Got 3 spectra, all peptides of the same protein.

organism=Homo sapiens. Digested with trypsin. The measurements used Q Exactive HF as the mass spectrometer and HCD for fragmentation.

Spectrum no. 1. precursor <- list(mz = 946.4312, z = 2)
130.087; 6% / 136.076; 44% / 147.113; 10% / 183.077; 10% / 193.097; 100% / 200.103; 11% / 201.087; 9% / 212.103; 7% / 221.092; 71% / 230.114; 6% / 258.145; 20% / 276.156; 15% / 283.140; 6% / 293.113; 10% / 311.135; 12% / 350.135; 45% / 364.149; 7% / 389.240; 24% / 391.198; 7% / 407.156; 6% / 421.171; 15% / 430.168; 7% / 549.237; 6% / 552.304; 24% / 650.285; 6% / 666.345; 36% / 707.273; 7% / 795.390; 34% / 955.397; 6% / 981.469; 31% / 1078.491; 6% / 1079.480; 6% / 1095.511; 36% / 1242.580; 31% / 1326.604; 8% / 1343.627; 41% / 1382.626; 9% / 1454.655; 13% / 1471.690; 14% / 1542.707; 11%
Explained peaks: 193.097 = a2; 221.092 = b2; 350.135 = b3; 136.076 = imm. Y; 1343.627 = y10; 666.345 = y5; 1095.511 = y8; 795.390 = y6; 1242.580 = y9; 981.469 = y7; 552.304 = y4; 389.240 = y3; 258.145 = y2-18; 276.156 = y2; 421.171 = b4; 1471.690 = y11; 1454.655 = y11-17; 200.103 = internal AQ; 147.113 = y1; 183.077 = internal EA-18; 293.113 = internal YE; 201.087 = internal EA; 1326.604 = y10-17; 364.149 = internal YEA; 391.198 = internal NYL; 212.103 = internal QT-18; 130.087 = y1-17; 407.156 = internal ENY; 230.114 = internal QT; 1078.491 = y8-17; 650.285 = b6
Likeliest peptide: GYEAQTFNWENYLEK
Confidence: 99%

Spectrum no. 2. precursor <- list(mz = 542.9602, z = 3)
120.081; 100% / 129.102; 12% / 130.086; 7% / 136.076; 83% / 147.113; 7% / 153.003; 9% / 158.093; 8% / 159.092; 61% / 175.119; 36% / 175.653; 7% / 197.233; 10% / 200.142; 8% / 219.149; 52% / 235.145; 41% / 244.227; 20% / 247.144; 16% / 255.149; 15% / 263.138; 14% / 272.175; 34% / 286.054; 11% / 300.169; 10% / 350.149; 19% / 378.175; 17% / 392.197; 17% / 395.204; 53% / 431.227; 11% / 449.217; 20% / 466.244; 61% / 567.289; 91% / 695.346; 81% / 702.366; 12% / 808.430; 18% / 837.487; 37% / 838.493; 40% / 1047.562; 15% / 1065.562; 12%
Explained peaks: 567.289 = y5; 136.076 = imm. Y; 695.346 = y6; 466.244 = y4; 159.092 = imm. W; 395.204 = y3; 235.145 = a2; 175.119 = y1; 272.175 = internal WI-28; 449.217 = b3; 350.149 = internal YW; 808.430 = y7; 378.175 = y3-17; 1047.562 = y10-18; 263.138 = b2; 1065.562 = y10; 702.366 = b6-18; 300.169 = internal WI; 158.093 = y1-17
Likeliest peptide: VYWIASVIQTAGYR
Confidence: 99%

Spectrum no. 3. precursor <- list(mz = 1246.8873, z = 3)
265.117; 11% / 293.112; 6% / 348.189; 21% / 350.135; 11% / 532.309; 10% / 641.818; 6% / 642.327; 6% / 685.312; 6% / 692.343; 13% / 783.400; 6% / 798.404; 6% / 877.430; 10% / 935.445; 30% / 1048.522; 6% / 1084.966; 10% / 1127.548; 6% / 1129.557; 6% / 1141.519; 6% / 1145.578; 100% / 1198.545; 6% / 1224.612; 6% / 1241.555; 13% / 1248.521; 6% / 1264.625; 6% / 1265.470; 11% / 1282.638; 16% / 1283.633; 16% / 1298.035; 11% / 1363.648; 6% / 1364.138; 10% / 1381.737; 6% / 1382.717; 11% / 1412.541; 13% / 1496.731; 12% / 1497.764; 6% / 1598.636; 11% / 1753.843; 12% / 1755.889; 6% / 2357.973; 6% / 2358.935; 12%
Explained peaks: 1145.578 = y10; 935.445 = y8; 348.189 = y3; 1283.633 = y11 13C; 1282.638 = y11; 692.343 = y6; 1412.541 = b12; 1496.731 = y13; 1753.843 = y16; 1598.636 = b13; 265.117 = a2; 1265.470 = b11; 350.135 = b3; 532.309 = y5; 1364.138 = y23^2+ 13C; 877.430 = y16^2+; 1127.548 = y10-18; 641.818 = y11^2+; 1048.522 = y9; 2357.973 = b20; 1264.625 = y11-18; 798.404 = y14^2+; 685.312 = internal PIGWC(cam)A; 293.112 = b2; 1363.648 = y23^2+
Likeliest peptide: YEGFENDASHDFWC(cam)NLGTVDVHPIGWC(cam)AINSK
Confidence: 99%

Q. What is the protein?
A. Lethal(3)malignant brain tumor-like protein 2 (L3MBTL2, Q969R5).

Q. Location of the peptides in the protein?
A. VYWIASVIQTAGYR (229-242), YEGFENDASHDFWCNLGTVDVHPIGWCAINSK (247-278), GYEAQTFNWENYLEK (502-516).

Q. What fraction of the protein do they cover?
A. That is 61 of 705 residues, so 9%.